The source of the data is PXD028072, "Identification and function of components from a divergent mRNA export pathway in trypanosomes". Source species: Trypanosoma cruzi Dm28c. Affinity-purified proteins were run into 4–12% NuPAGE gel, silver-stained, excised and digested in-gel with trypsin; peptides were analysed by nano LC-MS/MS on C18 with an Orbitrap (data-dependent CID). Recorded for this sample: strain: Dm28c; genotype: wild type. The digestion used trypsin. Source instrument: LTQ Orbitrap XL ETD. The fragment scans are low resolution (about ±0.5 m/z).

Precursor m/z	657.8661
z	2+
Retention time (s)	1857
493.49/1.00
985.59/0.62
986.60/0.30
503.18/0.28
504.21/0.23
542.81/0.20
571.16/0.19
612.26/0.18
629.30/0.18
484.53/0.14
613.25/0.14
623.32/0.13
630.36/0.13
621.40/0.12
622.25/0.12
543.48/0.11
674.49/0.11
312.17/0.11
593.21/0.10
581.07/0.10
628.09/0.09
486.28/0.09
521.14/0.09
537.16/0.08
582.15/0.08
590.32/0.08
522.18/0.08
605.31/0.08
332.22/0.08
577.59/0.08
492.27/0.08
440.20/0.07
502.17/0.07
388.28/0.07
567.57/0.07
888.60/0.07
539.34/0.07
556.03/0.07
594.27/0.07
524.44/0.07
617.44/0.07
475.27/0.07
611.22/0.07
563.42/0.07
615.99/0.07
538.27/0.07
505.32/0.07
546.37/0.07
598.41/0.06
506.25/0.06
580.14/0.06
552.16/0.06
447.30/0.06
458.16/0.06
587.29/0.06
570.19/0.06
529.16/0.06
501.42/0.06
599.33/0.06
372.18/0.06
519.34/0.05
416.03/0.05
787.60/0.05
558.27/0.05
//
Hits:
1. ETVPTLQVDGKK, very high
Formula: C57H99N15O20; Precursor mass error: -1.1 ppm; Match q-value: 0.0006; Protein: Thiol-dependent reductase 1 (TCDM_06784, V5DBY4); Protein's organism: Trypanosoma cruzi; Order not fixed by the main ion series: E1-T2, G10-K12
Identified fragments: 312.17 b3-H2O | 332.22 y3 | 447.30 y4 | 493.49 y9++ | 542.81 y10++ | 546.37 y5 | 623.32 b6-H2O | 674.49 y6 | 787.60 y7 | 888.60 y8 | 985.59 y9 | 986.60 y9 iso1